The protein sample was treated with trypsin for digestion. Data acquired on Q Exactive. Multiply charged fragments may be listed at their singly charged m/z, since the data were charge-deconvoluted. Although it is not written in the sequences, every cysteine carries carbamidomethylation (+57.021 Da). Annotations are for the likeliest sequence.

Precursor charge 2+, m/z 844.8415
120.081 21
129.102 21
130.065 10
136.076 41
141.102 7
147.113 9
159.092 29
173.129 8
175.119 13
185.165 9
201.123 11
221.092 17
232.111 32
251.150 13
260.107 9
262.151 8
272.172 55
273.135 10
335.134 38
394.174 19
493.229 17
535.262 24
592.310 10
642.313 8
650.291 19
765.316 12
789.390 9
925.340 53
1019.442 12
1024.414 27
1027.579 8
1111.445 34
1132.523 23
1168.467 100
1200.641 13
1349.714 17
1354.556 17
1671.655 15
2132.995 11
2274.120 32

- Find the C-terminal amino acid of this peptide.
  It is arginine (R).

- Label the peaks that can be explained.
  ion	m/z
y1	175.119
y2	262.151
y4	535.262
y5	650.291
y6	765.316
y7	925.340
y8	1024.414
y9	1111.445
y10	1168.467
y11	1354.556
b2	221.092
b3	335.134
int(VC-CO)	232.111
int(VC)	260.107
imm. Y	136.076
imm. W	159.092

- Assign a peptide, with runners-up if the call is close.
  * YGNWGSVCDDSWSR, probability 0.99